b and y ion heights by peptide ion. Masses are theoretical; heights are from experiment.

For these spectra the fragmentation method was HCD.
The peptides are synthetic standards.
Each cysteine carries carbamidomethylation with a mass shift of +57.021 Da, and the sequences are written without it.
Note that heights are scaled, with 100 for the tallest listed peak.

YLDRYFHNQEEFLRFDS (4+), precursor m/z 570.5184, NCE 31
106.050 33 y1
221.077 10 y2
277.155 8 b2
319.169 3 y5++
368.145 2 y3
392.182 2 b3
392.703 12 y6++
413.196 11 b9+++
456.211 13 b10+++
457.224 2 y7++
498.240 15 b7++
524.246 67 y4
555.262 43 b8++
619.291 72 b9++
637.330 100 y5
637.976 23 b14+++
668.306 12 y15+++
683.812 94 b10++
686.999 4 b15+++
706.001 13 y16+++
711.346 5 b5
725.341 45 b16+++
748.334 100 b11++
784.399 73 y6
821.868 12 b12++
858.414 12 b6
913.441 13 y7
995.473 13 b7
1042.484 3 y8
1109.516 6 b8

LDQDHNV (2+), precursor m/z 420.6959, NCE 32
118.086 6 y1
229.118 35 b2
232.129 9 y2
369.188 50 y3
484.215 23 y4
609.263 3 b5
612.274 22 y5
723.306 3 b6
727.301 100 y6

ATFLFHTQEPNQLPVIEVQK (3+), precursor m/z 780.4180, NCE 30
147.113 6 y1
173.092 5 b2
275.171 4 y2
320.160 5 b3
374.240 9 y3
406.747 21 y7++
433.245 4 b4
503.282 10 y4
616.366 14 y5
632.867 2 y11++
643.812 6 b11++
707.841 14 b12++
715.435 6 y6
717.372 7 b6
764.383 3 b13++
812.488 100 y7
818.420 5 b7
925.572 10 y8
946.478 6 b8
1053.630 1 y9
1075.521 35 b9
1264.726 2 y11
1286.616 6 b11
1414.675 4 b12
1527.759 3 b13

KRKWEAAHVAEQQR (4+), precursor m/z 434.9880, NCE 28
336.523 15 b8+++
364.714 6 b5++
365.696 9 y6++
369.545 3 b9+++
413.298 3 b3
431.236 79 y3
434.225 6 y7++
435.751 30 b7++
469.744 3 y8++
504.280 100 b8++
505.262 21 y9++
536.950 6 y13+++
553.815 9 b9++
569.784 9 y10++
631.316 45 y5
730.384 9 y6

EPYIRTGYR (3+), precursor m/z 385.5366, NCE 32
175.119 32 y1
326.680 58 y5++
338.182 9 y2
383.222 65 y6++
395.204 11 y3
464.754 100 y7++
496.251 22 y4
513.280 7 y8++